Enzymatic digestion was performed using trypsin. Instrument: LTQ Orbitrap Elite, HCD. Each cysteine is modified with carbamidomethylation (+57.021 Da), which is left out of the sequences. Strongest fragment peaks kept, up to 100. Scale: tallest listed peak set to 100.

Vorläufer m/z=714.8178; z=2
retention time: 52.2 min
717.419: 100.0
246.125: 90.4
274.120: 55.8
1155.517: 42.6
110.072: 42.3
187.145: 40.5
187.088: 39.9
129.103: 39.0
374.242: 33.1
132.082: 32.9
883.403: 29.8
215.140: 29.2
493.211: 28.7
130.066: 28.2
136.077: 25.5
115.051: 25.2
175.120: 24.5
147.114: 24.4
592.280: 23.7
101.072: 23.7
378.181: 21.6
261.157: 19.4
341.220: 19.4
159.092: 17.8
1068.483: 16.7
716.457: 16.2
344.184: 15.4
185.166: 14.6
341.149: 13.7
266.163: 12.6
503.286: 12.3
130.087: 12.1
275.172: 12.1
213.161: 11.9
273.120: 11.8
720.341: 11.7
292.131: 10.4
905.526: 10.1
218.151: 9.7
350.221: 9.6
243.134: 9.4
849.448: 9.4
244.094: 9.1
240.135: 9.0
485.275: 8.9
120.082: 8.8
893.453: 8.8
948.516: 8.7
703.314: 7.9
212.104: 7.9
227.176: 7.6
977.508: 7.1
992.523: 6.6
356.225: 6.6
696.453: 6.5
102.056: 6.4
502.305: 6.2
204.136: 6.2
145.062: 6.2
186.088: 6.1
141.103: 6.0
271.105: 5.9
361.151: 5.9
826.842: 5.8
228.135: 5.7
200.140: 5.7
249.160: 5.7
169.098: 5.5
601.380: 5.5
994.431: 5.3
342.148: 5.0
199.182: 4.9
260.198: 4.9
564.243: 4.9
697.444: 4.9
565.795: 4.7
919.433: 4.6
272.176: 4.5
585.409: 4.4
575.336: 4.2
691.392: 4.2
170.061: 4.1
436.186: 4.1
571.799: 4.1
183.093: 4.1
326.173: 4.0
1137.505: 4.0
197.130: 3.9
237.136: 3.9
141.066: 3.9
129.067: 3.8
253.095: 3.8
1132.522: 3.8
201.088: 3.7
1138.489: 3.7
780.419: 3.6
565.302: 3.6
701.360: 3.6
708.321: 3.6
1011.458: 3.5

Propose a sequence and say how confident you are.
SWSGQYQVDCAK
Conf.: confident
Could also be: -

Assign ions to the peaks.
Imm-Q (101.07); y1-H2O (129.10); y1-NH3 (130.09); Imm-Y (136.08); y1 (147.11); Imm-W (159.09); y2-H2O (200.14); y2 (218.15); a2 (246.13); internal SGQ (273.12); b2 (274.12); b3 (361.15); y3 (378.18); internal SGQY (436.19); y4 (493.21); y5 (592.28); y6-NH3 (703.31); y6 (720.34); y7 (883.40); y8-NH3 (994.43); y8 (1011.46); y9 (1068.48); y10-H2O (1137.51); y10-NH3 (1138.49); y10 (1155.52)

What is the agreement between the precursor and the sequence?
Compared with the calculated m/z (714.8143), the error amounts to +5.0 ppm.

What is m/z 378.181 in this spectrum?
Identity of m/z 378.181: y3 - the last 3 residues (CAK), charge 1+.

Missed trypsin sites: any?
Count: 0.